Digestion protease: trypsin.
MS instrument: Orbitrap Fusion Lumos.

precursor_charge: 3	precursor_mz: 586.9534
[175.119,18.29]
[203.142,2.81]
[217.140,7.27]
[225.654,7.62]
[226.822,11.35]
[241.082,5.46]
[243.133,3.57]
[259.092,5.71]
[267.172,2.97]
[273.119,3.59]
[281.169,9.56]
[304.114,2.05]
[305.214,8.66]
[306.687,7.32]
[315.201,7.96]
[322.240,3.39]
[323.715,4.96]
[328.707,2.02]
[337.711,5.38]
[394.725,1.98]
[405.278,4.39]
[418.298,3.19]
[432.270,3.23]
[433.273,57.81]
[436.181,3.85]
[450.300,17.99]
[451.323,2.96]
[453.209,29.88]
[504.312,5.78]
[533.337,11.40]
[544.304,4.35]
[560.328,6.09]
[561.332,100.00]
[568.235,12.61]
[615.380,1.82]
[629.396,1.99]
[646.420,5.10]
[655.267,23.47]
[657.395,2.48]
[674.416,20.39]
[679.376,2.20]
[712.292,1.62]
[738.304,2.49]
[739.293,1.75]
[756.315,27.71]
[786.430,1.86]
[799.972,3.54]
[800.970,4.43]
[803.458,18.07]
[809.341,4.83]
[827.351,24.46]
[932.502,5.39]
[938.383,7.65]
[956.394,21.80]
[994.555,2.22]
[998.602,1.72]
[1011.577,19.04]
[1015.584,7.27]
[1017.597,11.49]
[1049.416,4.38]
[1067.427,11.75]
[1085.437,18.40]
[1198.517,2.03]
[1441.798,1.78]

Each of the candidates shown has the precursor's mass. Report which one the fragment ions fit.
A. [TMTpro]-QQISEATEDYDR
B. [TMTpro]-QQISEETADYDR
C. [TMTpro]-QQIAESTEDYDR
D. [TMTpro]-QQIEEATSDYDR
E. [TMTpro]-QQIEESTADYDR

D, peptide [TMTpro]-QQIEEATSDYDR.

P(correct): 99%
Fragment annotation:
175.12 y1
453.21 y3
568.24 y4
655.27 y5
756.32 y6
827.35 y7
956.39 y8
1085.44 y9
1198.52 y10
433.27 b1
561.33 b2
674.42 b3
803.46 b4
932.50 b5
273.12 y2-17
436.18 y3-17
738.30 y6-18
739.29 y6-17
809.34 y7-18
938.38 y8-18
1067.43 y9-18
544.30 b2-17
657.40 b3-17
786.43 b4-17
405.28 a1
533.34 a2
646.42 a3
241.08 int EE-18
243.13 int IE
259.09 int EE
304.11 int TSD
305.21 whole tag